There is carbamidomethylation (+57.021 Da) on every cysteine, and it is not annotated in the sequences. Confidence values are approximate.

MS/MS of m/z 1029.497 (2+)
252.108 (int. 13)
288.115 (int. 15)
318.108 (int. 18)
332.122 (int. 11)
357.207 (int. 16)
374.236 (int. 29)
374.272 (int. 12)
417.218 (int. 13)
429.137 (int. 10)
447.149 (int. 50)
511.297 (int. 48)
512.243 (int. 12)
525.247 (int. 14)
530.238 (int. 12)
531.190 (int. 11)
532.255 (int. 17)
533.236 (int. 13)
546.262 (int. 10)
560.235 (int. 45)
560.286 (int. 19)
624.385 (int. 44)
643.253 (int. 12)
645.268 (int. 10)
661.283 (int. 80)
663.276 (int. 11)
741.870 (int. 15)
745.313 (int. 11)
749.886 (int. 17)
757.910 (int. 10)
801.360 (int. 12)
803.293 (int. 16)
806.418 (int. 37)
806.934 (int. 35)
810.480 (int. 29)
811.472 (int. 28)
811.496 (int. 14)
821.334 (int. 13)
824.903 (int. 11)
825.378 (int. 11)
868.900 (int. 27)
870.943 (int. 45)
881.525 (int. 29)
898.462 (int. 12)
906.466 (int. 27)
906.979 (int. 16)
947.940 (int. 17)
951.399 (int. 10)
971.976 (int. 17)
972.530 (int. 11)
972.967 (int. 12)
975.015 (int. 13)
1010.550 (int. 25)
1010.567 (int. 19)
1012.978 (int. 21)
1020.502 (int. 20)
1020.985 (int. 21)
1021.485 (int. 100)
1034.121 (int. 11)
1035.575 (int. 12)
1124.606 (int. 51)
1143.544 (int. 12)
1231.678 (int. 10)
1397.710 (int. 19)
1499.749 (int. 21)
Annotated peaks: b6 = 661.283, y10 = 1124.606, b4 = 447.149, y4 = 511.297, b5 = 560.235, y15²⁺ = 870.943, y5 = 624.385, y14²⁺ = 806.418, y7 = 810.480, y8 = 881.525, y3 = 374.236, y16²⁺ = 906.466, p-NH3²⁺ = 1020.985, p-H2O²⁺ = 1020.502, y9 = 1010.567, y12 = 1397.710, b3 = 318.108, y13²⁺ = 749.886, y17²⁺ = 971.976, b17-NH3²⁺ = 947.940, y3-NH3 = 357.207, b7-H2O = 803.293, internal HN = 252.108, b4-H2O = 429.137
Assignment: DMAELTCLNEASVLHNLK (confident, 99%)
Modifications: only the fixed ones | Chemical formula: C86H144N24O30S2 | Calculated mass: 2056.9922 Da | Bond coverage: 13 of 17 | Precursor neutral mass: 2056.979 Da | Cleavage: one end was not made by the enzyme

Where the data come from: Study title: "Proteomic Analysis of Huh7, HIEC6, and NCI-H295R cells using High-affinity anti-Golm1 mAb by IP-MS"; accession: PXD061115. The sample under study is from Homo sapiens. Conditions of this sample: strain: NCI-H295R; treatment: control IgG pull-down; extract: immunoprecipitation. Peptides were produced with trypsin as the protease. Mass spectrometer: Bruker Daltonics timsTOF series.